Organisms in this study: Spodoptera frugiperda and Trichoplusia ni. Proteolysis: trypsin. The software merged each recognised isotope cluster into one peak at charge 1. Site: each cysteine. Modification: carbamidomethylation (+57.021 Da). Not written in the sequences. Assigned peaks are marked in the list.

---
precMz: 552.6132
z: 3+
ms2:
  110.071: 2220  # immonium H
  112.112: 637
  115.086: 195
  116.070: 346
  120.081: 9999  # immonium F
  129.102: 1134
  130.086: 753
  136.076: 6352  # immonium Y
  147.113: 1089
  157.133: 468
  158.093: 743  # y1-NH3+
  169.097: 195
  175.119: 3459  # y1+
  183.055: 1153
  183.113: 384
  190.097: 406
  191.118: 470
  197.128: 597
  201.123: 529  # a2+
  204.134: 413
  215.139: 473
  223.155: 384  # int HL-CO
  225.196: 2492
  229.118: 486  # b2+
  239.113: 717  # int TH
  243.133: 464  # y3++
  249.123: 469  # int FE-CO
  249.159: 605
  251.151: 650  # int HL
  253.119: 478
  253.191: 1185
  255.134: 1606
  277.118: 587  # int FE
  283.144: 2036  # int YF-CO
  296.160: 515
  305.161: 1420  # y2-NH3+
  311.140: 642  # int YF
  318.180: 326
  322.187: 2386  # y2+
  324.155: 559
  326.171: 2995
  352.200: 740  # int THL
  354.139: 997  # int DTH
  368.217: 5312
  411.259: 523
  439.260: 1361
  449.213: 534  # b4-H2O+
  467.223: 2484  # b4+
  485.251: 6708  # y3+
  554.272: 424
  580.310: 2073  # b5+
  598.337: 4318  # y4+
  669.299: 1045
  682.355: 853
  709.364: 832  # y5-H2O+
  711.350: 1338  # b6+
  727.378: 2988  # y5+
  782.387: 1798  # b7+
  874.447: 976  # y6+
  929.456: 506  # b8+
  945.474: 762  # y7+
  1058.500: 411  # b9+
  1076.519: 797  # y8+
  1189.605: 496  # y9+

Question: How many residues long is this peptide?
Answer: It has 13 residues.

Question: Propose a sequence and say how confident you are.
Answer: IDTHLMAFEIYFR
P(correct): 0.99
Alternatives: nothing close

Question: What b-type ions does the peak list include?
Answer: b2, b4, b5, b6, b7, b8 and b9.